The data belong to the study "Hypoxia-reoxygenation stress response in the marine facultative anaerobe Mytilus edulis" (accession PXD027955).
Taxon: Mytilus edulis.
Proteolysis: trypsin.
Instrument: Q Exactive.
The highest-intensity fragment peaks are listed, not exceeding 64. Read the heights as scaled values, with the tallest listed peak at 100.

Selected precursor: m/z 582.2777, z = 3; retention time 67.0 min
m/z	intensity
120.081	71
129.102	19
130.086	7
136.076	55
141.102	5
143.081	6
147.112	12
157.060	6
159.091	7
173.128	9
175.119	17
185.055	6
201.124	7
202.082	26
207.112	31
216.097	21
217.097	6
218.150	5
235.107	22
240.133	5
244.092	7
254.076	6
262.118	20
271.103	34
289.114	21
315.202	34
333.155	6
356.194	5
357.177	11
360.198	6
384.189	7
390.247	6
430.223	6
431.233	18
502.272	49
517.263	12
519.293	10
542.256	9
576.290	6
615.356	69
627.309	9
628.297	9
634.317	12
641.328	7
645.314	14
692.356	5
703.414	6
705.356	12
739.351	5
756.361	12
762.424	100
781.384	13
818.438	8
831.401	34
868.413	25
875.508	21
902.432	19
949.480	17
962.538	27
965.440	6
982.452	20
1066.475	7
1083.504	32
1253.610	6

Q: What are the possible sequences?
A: YAAADGLTNSFDESKR
Assignment confidence: 0.99

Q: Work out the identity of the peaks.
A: imm(F) 120.081; imm(Y) 136.076; y9 1083.504; a2 207.112; y7 868.413; b2 235.107; y8 982.452; y1 175.119; y6 781.384; y5 634.317; internal-ADGL 357.177; y4 519.293; y11^2 627.309; y9^2 542.256; internal-ADG 244.092; y9-NH3 1066.475; y8-NH3 965.440; y3 390.247; y11 1253.610; b2-H2O 217.097

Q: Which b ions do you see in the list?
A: b2.

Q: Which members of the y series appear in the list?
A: y1, y3, y4, y5, y6, y7, y8, y9 and y11.

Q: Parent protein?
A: Choice-of-anchor I domain-containing protein (MEDL_38090, A0A8S3SZC2), residues 862 to 877.

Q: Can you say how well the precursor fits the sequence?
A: theoretical_mz=582.2761; error=+2.8 ppm.